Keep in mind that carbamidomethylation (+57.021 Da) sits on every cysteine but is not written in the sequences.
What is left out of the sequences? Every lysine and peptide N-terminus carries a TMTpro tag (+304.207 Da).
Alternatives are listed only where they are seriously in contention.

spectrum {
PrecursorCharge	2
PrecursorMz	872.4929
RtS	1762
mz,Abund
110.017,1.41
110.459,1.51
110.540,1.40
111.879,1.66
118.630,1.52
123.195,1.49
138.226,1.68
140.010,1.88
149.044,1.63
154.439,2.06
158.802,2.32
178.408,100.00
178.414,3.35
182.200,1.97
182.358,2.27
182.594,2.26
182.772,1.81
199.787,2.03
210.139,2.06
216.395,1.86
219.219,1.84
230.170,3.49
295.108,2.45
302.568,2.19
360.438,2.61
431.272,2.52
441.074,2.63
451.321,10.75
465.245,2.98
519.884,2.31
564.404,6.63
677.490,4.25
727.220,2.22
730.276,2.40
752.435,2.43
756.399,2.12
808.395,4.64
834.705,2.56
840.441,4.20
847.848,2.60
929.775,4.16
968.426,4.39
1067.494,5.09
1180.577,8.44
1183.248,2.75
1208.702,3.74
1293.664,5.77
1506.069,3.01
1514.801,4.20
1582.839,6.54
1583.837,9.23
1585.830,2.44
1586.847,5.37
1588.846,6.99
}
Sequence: CASGQCVLIK
Match probability: 99%
Mods: only the fixed ones; Precursor error: +2.5 ppm; Intensity explained: 21%; Species: Homo sapiens; Observed mass: 1742.971 Da; Order not fixed by the main ion series: S3-Q5
Interpreted peaks:
y1: 451.321
b1: 465.245
y2: 564.404
y3: 677.490
b5: 808.395
b6: 968.426
b7: 1067.494
b8: 1180.577
y8: 1208.702
b9: 1293.664

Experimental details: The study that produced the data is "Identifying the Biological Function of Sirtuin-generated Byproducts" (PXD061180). The sample under study is from Homo sapiens. Recorded for this sample: strain: HCT116; material: cell lysate; extract: soluble fraction after 48-58 °C heat gradient; multiplexed treatments: water control, O-acetyl-ADP-ribose, ADP-ribose, nicotinamide, NAD, AMP (1 mM each). Digestion of the proteins employed trypsin. Run on Orbitrap Fusion Lumos, fragmented with HCD.